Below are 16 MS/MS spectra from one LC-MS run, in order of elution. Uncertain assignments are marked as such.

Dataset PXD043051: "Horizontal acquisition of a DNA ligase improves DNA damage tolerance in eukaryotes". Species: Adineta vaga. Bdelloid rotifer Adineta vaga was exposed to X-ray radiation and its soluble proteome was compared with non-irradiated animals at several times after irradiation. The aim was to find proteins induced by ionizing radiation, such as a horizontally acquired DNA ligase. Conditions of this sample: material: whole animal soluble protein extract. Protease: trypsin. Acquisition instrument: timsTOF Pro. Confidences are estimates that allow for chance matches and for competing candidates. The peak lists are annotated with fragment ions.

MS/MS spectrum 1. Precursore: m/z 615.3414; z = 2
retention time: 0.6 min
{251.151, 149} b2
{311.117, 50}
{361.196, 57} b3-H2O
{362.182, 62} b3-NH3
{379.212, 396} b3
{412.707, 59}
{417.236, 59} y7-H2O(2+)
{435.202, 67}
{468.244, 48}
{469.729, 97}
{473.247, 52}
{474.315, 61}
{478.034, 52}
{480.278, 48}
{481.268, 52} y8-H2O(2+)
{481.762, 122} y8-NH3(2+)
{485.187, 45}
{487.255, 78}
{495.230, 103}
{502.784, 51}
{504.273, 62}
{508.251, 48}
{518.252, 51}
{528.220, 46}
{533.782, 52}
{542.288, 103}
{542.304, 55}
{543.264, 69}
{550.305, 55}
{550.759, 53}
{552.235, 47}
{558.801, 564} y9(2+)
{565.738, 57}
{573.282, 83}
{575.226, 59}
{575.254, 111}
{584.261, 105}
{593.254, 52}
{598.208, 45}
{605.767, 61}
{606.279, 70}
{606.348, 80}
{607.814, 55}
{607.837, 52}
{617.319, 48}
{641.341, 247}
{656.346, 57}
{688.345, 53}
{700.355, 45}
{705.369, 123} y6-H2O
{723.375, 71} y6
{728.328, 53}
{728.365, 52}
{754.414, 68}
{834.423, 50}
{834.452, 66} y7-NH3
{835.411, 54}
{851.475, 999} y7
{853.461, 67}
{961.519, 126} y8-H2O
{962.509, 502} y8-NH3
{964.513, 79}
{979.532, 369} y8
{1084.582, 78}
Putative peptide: IHQKNYISAR (medium)

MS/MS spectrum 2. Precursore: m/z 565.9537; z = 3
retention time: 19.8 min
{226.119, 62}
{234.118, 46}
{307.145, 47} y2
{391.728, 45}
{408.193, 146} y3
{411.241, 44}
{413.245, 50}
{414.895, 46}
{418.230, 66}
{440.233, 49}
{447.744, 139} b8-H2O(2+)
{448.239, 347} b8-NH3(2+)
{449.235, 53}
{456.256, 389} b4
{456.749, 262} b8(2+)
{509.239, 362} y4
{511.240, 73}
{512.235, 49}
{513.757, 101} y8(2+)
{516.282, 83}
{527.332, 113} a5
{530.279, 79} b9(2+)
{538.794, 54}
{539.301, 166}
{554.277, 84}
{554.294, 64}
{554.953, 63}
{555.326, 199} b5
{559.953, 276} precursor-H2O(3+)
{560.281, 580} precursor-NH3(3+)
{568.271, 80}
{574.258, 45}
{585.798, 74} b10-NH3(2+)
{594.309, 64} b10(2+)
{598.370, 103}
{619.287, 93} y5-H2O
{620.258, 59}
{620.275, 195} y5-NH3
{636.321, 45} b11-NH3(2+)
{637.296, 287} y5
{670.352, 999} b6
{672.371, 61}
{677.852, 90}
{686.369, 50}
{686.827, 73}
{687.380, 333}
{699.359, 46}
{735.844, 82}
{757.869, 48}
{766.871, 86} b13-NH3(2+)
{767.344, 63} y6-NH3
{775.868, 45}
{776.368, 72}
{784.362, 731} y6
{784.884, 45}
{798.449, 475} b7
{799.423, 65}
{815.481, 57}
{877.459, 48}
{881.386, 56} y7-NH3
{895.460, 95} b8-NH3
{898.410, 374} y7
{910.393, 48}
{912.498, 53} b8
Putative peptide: GRIEVDKNFQTTC[Carbamidomethyl]K (medium)

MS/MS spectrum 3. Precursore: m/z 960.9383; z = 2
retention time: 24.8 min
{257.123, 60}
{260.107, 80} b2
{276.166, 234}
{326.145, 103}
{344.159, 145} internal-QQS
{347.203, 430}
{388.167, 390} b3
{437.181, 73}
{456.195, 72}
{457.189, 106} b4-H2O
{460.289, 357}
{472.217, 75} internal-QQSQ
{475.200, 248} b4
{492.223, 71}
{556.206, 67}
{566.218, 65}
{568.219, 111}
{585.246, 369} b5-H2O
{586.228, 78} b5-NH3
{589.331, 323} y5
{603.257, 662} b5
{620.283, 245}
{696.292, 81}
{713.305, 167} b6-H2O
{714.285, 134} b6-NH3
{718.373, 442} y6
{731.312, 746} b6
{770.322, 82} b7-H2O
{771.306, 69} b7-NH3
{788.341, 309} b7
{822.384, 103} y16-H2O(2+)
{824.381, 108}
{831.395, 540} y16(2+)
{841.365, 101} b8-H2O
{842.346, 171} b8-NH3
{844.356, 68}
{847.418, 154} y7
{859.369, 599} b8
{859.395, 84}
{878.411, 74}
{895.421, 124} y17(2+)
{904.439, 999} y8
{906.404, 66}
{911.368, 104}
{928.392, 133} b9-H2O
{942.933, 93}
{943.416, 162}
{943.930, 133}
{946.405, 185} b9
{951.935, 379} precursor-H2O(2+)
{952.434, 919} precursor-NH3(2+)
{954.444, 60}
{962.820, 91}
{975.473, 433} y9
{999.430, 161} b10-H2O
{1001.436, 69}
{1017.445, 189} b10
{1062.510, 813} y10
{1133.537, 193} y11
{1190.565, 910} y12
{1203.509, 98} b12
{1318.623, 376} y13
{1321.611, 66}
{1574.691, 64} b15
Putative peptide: MQQSQQGASAGEEELAT[Formyl]K (fairly high)
Calculated monoisotopic mass: 1919.8531 Da; Precursor mass error: +4.7 ppm

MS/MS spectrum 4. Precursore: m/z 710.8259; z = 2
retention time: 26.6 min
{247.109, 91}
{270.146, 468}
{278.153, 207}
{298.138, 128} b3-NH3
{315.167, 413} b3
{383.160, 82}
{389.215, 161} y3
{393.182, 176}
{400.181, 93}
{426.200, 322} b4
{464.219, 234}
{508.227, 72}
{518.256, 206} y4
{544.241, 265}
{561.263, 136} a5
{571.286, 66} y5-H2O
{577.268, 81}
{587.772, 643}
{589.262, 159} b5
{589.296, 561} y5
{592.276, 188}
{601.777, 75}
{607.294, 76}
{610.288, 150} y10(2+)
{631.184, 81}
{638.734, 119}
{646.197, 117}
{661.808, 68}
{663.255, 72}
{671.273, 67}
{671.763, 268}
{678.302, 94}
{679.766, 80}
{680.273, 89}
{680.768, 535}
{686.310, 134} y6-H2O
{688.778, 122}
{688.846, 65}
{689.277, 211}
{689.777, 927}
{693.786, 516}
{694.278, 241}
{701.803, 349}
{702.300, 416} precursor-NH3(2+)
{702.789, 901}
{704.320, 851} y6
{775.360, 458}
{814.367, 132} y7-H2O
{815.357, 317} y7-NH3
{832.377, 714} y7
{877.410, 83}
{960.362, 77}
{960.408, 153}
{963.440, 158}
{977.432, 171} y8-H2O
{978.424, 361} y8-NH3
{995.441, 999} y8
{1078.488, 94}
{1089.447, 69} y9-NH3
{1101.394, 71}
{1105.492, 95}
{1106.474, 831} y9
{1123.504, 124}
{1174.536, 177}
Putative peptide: SNIQ[Ammonia-loss]YQDAEVDR (low); or SN[Ammonia-loss]IQYQDAEVDR (very low)
Positional isomers that this scan does not fully resolve.

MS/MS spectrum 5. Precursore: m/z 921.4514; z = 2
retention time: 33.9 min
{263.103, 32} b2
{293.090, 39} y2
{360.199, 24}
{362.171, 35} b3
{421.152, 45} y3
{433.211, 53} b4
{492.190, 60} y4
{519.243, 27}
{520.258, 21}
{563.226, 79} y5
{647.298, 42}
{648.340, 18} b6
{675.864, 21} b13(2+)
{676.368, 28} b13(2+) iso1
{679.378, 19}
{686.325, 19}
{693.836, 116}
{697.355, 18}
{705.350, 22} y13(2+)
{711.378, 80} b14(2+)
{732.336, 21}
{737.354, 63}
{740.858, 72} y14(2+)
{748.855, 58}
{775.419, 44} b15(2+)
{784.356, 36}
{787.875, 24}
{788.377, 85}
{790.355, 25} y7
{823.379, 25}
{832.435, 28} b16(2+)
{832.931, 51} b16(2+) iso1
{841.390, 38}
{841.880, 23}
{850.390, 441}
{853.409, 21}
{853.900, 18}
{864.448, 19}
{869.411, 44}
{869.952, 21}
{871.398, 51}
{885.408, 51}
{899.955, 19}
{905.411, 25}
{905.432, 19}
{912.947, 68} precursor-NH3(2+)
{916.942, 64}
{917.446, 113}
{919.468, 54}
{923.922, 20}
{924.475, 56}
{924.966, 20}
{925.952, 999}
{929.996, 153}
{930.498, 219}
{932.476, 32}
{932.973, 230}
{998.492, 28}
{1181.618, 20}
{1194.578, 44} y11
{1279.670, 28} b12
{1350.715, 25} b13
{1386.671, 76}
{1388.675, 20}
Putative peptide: DFVASKPAHVQVAAQNC[Carbamidomethyl] (high)
Calculated monoisotopic mass: 1840.8890 Da; Precursor mass error: -0.4 ppm

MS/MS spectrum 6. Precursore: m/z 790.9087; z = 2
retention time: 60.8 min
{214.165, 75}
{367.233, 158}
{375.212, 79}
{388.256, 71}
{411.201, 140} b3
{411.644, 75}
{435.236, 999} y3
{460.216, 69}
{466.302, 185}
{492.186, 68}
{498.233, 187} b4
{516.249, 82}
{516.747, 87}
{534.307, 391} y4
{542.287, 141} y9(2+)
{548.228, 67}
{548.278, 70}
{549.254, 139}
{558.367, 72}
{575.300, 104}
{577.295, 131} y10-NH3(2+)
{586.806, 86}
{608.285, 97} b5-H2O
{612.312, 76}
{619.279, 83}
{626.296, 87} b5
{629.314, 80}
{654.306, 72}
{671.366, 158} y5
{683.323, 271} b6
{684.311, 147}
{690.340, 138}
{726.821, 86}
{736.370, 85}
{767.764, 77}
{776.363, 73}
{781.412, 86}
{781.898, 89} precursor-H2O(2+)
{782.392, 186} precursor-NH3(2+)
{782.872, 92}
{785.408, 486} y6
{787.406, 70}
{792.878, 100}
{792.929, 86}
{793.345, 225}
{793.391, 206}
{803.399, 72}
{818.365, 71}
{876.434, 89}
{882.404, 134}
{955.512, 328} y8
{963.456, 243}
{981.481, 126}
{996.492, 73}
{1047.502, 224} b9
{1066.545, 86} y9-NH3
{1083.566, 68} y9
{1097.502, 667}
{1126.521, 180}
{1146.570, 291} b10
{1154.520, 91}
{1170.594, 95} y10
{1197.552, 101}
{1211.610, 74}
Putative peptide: [Glu->pyro-Glu]-EIWSQGINHVPYR (medium)

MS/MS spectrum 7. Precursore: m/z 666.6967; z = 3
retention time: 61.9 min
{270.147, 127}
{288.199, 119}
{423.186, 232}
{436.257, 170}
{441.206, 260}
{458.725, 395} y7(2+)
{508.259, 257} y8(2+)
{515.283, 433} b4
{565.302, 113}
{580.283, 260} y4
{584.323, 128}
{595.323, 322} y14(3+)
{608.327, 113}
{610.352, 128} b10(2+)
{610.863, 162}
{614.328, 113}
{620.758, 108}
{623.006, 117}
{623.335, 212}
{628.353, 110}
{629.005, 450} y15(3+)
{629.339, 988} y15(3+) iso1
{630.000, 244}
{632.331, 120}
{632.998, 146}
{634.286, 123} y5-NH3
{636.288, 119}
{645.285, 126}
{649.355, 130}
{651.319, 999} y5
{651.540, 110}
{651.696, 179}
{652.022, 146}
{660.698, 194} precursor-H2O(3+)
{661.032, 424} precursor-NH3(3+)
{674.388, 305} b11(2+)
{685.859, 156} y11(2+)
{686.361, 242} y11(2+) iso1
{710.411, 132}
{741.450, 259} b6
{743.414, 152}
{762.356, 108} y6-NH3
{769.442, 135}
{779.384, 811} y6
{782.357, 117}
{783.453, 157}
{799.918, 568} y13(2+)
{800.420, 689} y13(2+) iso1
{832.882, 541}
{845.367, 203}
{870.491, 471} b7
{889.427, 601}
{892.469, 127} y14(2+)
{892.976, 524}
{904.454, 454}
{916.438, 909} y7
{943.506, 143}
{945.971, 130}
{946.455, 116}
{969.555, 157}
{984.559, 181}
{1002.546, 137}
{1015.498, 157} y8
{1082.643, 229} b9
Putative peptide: LTK[Carbamidomethyl]DILELVHQAQNYR (fairly high)
Calculated monoisotopic mass: 1997.0694 Da; Precursor mass error: -0.6 ppm

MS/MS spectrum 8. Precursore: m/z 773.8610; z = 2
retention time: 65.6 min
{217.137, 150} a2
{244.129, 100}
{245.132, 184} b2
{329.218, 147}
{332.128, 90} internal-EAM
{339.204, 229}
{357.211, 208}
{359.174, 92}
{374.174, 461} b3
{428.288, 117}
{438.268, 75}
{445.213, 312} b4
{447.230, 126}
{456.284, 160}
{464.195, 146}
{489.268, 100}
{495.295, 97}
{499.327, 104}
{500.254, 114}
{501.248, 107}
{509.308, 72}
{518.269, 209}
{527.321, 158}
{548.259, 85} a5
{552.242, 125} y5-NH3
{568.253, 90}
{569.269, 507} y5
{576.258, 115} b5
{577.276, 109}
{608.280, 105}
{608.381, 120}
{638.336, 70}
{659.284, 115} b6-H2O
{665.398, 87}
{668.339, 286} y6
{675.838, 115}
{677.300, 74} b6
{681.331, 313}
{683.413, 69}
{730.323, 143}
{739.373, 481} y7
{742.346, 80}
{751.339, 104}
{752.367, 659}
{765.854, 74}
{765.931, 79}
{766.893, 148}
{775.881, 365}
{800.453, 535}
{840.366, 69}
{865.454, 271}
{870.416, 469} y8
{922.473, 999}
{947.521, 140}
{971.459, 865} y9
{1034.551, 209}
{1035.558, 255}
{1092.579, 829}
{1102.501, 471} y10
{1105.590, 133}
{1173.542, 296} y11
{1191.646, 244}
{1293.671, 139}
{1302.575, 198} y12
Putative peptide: MLEAMTMAVHEGNI (high)
Calculated monoisotopic mass: 1545.6990 Da; Precursor mass error: +5.5 ppm

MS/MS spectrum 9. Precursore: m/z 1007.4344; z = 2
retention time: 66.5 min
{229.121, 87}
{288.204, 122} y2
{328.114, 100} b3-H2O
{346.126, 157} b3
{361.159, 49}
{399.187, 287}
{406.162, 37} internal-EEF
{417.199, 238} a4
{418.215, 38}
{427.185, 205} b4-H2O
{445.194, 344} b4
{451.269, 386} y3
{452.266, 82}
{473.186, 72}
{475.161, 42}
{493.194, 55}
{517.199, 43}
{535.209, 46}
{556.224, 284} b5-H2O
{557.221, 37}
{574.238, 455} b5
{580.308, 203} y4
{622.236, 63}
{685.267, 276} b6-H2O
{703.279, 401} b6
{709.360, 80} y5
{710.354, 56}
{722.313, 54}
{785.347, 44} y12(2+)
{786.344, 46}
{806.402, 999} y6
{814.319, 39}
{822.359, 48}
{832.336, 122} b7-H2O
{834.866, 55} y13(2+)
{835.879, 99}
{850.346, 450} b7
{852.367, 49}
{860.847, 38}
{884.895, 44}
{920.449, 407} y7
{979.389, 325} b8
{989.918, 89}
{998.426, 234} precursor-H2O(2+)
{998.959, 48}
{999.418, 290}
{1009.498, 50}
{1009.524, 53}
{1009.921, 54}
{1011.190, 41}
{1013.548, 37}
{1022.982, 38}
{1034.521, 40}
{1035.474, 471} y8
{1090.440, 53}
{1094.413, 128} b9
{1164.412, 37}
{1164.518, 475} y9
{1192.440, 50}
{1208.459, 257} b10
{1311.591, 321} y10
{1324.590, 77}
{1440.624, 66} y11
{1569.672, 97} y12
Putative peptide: ESD[Methyl]VEEFEDNPEEYIR (low); or E[Methyl]SDVEEFEDNPEEYIR (very low)
Positional isomers that this scan does not fully resolve.

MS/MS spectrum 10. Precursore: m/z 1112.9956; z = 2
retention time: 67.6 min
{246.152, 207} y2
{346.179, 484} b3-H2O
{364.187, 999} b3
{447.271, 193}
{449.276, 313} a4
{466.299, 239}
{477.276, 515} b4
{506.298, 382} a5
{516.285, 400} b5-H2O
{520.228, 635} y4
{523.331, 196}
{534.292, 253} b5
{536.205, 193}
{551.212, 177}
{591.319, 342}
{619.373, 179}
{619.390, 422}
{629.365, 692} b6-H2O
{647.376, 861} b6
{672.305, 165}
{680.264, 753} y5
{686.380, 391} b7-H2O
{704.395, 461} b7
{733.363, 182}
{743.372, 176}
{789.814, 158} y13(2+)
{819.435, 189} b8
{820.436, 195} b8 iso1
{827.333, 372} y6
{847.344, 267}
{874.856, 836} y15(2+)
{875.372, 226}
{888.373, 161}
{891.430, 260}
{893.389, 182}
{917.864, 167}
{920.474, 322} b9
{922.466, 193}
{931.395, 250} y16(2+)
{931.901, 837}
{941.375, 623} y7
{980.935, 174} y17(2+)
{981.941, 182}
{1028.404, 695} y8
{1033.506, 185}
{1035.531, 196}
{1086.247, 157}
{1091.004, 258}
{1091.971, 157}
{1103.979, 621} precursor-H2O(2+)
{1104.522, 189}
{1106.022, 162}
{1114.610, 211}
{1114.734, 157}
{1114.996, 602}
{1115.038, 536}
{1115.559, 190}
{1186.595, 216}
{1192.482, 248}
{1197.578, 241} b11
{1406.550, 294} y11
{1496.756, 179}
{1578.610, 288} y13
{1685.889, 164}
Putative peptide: YTVLGLGDTNYSNFC[Carbamidomethyl]NC[Carbamidomethyl]GR[Methyl] (fairly high)
Calculated monoisotopic mass: 2223.9677 Da; Precursor mass error: +4.0 ppm

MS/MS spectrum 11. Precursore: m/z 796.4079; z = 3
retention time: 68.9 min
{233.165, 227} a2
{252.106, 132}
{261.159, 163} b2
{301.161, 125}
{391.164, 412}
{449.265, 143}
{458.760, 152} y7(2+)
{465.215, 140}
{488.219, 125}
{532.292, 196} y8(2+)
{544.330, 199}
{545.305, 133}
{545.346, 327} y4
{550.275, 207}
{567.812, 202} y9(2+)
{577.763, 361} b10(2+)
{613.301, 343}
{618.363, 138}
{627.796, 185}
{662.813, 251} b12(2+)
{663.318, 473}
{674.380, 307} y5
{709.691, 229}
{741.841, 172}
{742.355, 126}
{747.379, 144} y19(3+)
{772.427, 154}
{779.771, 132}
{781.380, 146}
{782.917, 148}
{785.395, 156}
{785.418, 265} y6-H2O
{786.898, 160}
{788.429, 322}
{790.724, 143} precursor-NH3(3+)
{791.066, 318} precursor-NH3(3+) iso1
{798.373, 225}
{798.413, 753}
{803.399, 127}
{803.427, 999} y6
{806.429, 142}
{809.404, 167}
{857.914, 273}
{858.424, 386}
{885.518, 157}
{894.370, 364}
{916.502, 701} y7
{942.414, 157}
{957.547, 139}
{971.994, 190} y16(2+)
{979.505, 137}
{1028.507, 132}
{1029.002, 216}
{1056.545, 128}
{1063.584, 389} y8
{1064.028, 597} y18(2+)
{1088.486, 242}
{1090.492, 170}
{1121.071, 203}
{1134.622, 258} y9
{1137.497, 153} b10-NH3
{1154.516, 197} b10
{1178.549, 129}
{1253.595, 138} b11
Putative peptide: FLSN[Ammonia-loss]QIHTDDVAFLEEELKR (very low); or FLSNQ[Ammonia-loss]IHTDDVAFLEEELKR (very low)
Positional isomers that this scan does not fully resolve.

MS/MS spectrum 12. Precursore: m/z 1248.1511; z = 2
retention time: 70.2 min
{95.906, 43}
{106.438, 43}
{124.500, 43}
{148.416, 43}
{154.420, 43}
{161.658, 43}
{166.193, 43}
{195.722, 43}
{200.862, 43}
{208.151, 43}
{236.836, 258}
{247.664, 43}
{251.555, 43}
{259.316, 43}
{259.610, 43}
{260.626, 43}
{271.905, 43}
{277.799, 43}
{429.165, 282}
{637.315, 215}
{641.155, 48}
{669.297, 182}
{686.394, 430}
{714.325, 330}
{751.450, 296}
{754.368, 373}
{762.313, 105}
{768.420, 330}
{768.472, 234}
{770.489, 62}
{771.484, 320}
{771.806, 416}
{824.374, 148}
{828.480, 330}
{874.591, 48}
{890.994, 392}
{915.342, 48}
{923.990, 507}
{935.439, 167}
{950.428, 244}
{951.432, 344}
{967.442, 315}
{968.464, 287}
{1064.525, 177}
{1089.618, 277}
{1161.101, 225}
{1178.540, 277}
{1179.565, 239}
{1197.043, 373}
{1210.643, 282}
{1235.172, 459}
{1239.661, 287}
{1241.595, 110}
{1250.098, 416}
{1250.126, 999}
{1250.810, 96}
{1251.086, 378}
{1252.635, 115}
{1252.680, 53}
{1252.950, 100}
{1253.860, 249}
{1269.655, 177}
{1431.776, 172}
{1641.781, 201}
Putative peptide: no reliable match

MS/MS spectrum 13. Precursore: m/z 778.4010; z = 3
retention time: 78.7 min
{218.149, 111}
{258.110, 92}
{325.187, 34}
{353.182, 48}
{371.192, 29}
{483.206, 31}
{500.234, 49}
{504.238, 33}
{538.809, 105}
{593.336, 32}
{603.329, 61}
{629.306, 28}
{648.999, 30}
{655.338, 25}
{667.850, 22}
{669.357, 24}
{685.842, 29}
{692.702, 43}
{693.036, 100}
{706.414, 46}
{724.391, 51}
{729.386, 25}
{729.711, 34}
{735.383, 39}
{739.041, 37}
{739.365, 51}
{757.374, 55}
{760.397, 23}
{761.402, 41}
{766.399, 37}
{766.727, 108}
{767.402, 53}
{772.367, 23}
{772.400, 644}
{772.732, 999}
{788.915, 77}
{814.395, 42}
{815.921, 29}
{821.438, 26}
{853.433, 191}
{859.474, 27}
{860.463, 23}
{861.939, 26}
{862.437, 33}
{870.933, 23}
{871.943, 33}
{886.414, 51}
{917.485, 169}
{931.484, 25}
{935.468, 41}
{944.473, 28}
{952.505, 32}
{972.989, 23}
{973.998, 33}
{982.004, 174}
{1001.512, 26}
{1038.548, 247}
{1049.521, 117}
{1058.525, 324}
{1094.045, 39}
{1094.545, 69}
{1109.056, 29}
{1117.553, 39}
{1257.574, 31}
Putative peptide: none found

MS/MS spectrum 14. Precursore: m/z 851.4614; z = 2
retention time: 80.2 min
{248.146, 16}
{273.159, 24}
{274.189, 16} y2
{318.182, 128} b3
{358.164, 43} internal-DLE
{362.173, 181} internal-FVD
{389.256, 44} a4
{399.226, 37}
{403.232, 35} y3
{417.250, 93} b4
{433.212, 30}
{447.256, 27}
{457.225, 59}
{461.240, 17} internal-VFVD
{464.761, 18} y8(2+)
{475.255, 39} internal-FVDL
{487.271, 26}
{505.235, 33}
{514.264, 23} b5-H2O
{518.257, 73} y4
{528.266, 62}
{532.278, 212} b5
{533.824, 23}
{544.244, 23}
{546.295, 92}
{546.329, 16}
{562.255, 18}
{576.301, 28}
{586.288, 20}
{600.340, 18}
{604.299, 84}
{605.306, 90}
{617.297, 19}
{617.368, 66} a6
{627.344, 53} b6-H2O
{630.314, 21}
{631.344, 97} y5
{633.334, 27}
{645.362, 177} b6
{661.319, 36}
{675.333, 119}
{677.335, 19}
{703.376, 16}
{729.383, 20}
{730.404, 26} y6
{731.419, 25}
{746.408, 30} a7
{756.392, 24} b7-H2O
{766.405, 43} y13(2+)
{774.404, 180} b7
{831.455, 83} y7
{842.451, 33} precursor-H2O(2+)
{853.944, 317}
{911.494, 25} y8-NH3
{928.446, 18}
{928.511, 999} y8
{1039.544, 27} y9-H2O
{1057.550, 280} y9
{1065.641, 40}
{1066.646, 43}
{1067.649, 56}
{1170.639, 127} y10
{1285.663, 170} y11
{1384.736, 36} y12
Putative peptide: AVFVDLEPTVIDEVR (fairly high)
Calculated monoisotopic mass: 1700.8985 Da; Precursor mass error: +5.7 ppm

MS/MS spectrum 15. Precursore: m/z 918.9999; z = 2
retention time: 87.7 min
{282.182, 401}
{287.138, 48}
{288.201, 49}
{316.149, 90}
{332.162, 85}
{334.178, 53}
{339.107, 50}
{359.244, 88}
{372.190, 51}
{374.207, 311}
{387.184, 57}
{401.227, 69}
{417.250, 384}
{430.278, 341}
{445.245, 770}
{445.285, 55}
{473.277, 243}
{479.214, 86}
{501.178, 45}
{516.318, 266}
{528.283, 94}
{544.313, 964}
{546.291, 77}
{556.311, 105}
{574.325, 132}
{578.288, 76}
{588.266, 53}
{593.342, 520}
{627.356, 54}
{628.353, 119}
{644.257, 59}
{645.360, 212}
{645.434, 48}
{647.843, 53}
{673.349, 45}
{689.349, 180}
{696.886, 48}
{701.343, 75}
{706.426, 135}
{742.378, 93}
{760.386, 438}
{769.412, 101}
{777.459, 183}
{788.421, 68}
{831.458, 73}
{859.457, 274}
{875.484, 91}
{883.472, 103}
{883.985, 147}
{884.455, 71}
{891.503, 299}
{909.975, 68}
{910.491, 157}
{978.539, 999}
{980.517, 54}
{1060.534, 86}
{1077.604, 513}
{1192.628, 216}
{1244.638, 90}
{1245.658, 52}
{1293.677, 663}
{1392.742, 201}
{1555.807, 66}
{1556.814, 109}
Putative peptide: no confident match

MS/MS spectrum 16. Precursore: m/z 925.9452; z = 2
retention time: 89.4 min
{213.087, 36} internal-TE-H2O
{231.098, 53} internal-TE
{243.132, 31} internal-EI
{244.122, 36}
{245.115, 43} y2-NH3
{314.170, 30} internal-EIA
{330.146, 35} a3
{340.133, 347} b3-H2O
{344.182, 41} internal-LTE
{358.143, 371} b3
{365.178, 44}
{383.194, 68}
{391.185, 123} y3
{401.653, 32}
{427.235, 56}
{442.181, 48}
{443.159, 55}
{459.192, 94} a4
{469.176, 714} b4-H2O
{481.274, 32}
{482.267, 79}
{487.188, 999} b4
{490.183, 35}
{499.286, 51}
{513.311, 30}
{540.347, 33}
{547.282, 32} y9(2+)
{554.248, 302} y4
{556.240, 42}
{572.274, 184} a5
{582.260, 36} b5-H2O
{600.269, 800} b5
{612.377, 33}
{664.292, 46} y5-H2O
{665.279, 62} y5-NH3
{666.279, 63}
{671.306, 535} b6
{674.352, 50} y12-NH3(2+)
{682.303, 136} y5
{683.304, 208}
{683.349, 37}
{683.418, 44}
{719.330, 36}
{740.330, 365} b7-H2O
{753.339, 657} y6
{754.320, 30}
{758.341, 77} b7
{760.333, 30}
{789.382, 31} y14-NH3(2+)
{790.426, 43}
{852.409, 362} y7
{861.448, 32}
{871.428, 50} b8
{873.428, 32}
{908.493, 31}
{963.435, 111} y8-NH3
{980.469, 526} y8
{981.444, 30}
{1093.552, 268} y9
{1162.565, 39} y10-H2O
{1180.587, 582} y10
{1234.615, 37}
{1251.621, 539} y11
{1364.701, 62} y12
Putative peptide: C[Pyro-carbamidomethyl]LTEIASIQVAQYEDK (medium)